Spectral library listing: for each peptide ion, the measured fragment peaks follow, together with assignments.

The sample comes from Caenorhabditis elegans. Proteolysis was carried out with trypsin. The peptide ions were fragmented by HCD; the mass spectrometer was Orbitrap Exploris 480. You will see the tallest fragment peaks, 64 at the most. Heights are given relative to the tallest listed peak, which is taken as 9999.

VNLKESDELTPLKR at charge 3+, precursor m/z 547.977
1028.526 , 672 [b_9]
915.437 , 3330 [b_8]
898.409 , 617 [b_8-NH3]
856.527 , 506 [y_7]
794.234 , 806
786.394 , 799 [b_7]
771.927 , 606 [y_13^2]
769.371 , 563 [b_7-NH3]
768.402 , 539
727.477 , 589 [y_6]
714.904 , 778 [y_12^2]
714.338 , 577
702.323 , 559
658.362 , 1385 [y_11^2]
649.360 , 586 [y_11-H2O^2]
640.805 , 507
632.337 , 713
614.393 , 3498 [y_5]
594.809 , 826
594.318 , 540 [y_10^2]
576.311 , 687
570.369 , 567
542.308 , 545 [p-NH3^3]
538.766 , 904
538.274 , 740
514.955 , 830 [y_13^3]
514.345 , 1993
513.348 , 9999 [y_4]
511.245 , 481
497.608 , 621
492.754 , 424
458.225 , 698 [b_8^2]
444.046 , 476
419.761 , 522 [y_7-H2O^2]
416.299 , 1175 [y_3]
373.149 , 491
333.191 , 751
307.701 , 1368 [y_5^2]
303.213 , 745 [y_2]
301.128 , 1316
295.320 , 476
257.178 , 4113 [y_4^2]
242.184 , 514 [internal LK]
239.114 , 585
228.133 , 501 [internal NL]
215.139 , 730 [internal LT]
214.117 , 2768 [b_2]
197.091 , 505 [b_2-NH3]
187.144 , 1529 [internal LT-CO]
185.165 , 517
175.119 , 1642 [y_1]
169.096 , 705
159.091 , 611
157.132 , 405
156.076 , 768
147.113 , 1115
136.074 , 990
130.086 , 906
129.102 , 3427
120.080 , 2259
P(correct): 99%